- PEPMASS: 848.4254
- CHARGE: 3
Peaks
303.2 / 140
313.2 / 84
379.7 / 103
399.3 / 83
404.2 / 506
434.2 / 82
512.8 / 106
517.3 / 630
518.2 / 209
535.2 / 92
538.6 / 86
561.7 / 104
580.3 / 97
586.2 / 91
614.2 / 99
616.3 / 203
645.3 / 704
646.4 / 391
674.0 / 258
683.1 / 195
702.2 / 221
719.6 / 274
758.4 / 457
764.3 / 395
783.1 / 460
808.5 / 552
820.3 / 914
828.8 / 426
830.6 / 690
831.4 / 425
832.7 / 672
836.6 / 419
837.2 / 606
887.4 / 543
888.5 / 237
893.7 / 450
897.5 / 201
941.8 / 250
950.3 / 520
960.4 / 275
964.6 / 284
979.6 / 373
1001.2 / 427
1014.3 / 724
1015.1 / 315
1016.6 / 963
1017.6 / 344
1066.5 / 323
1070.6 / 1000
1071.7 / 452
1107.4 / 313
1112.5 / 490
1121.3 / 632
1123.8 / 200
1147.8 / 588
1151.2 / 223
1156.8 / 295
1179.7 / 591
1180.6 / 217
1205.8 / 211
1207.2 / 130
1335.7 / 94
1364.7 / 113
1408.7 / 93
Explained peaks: 303.2 y3 +AGR, 404.2 y4 +T, 517.3 y5 +I, 645.3 y6 +Q, 758.4 y7 +L, 379.7 y7++, 887.4 y8 +E, 1016.6 y9 +E, 1179.7 y10 +Y, 783.1 y13++ +QSK(ac), 964.6 y16++ +SLY, 616.3 b6, 1107.4 b10, 1364.7 b12 +SK(ac), 683.1 b12++, 764.3 b13++ +Y, 828.8 b14++ +E, 893.7 b15++ +E, 950.3 b16++ +L, 1014.3 b17++ +Q, 1070.6 b18++ +I, 1121.3 b19++ +T, 1156.8 b20++ +A, 674.0 b12-H2O++, 518.2 y5 iso1, 646.4 y6 iso1, 888.5 y8 iso1, 1017.6 y9 iso1, 1180.6 y10 iso1
Possible identities: {"SKAEAESLYQSK(ac)YEELQITAGR": "90%"}
Mods: acetylation on K12 | Elemental formula: C110H175N29O40 | Mass error: -0.3 ppm | Explained intensity: 54% | Cleavages seen: 12 of 21 | Precursor neutral mass: 2542.254 Da | Order taken from the database: S1-E6, S7-Y9, S11-K12, G21-R22

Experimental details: The sample is from Arabidopsis thaliana. Protease used: trypsin. Spectra were acquired on LTQ Orbitrap Velos. Expect fragment mass errors of up to 0.5 m/z.